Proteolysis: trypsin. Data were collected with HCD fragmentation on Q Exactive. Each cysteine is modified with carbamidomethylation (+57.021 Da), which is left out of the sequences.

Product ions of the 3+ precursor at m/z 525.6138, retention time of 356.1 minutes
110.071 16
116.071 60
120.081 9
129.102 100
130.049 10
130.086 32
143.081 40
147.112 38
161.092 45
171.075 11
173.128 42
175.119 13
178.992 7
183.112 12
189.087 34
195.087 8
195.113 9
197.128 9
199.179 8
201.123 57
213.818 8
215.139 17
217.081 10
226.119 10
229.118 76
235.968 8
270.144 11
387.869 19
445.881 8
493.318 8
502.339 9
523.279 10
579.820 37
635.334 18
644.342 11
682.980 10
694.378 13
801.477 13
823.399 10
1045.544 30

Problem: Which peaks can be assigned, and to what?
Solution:
  129.102 y1-18
  130.086 y1-17
  147.112 y1
  161.092 a2
  171.075 b2-18
  189.087 b2
  270.144 b3-18
  523.279 y9(2+)
  579.820 y10(2+)
  635.334 y11-18(2+)
  644.342 y11(2+)
  801.477 y7
  1045.544 y9

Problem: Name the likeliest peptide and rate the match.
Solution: STVEIDEDALNKLK (confident)